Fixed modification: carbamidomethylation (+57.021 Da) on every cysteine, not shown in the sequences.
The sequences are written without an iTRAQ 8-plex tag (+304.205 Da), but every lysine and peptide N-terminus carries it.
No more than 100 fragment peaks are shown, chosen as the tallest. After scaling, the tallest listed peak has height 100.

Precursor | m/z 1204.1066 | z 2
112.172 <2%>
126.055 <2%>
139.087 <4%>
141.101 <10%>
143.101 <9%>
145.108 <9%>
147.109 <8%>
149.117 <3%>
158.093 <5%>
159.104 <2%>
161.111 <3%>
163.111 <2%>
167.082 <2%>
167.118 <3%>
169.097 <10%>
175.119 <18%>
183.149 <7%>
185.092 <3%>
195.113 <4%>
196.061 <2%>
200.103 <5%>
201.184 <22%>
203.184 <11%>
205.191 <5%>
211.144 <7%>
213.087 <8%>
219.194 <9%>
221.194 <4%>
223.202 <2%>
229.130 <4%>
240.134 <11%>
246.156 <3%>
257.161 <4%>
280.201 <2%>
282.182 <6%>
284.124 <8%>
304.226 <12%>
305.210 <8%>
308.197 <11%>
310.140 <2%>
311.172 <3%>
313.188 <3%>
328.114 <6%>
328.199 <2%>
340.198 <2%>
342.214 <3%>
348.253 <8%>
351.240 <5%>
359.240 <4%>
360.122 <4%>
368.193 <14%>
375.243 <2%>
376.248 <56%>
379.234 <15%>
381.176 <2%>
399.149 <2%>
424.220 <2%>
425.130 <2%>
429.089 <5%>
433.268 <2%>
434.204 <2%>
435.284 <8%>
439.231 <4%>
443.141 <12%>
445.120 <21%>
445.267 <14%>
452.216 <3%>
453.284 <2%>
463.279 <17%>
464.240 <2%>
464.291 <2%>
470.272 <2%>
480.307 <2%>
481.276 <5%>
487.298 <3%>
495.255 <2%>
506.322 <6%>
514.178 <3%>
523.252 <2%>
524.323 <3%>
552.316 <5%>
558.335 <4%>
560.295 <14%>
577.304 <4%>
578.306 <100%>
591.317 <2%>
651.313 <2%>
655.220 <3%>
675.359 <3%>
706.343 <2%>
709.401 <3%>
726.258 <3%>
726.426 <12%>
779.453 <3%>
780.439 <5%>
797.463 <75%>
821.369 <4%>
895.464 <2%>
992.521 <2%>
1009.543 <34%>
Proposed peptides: {"ASDPPLAPDDDPDAPAAQLAR": "99%"}
Chemical formula: C96[13C]7H163N28[15N]O37; Mass error: +0.7 ppm; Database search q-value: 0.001; Precursor neutral mass: 2406.199 Da
Peaks accounted for: b3 at 578.306 | y8 at 797.463 | b1 at 376.248 | y10 at 1009.543 | y1 at 175.119 | b2 at 463.279 | internal PPLA at 379.234 | internal PAAQ at 368.193 | b2-H2O at 445.267 | b3-H2O at 560.295 | internal PDDD at 443.141 | y7 at 726.426 | internal PPL at 308.197 | internal APA at 240.134 | internal AP-CO at 141.101 | internal AP at 169.097 | a2 at 435.284 | internal APD at 284.124 | a1 at 348.253 | internal DP at 213.087 | tag ion at 305.210 | internal PL at 211.144 | internal PL-CO at 183.149 | internal PLA at 282.182 | internal PDD at 328.114 | y8-NH3 at 780.439 | internal PAAQLA at 552.316 | internal PAAQL at 481.276 | internal AQ at 200.103 | y1-NH3 at 158.093 | y5 at 558.335 | y3 at 359.240 | internal PP at 195.113 | y2-NH3 at 229.130 | b4 at 675.359 | internal AQL at 313.188 | internal PP-CO at 167.118 | y2 at 246.156 | internal PDAPA at 452.216 | internal APAA at 311.172 | y7-NH3 at 709.401 | y4 at 487.298 | internal PDDDPD at 655.220 | y3-NH3 at 342.214 | internal DP-CO at 185.092 | y10-NH3 at 992.521 | y9-NH3 at 895.464 | internal DPP at 310.140 | internal APDD at 399.149 | y4-NH3 at 470.272 | internal PDAPAA at 523.252 | internal PPLAPD at 591.317 | internal PDAP at 381.176

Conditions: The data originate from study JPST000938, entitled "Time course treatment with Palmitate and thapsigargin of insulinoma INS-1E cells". Derived from Rattus rattus. The sample: material: INS-1E insulinoma cells; strain: INS-1E. The protease used was trypsin. Spectra were acquired by HCD fragmentation; the instrument was LTQ Orbitrap Velos.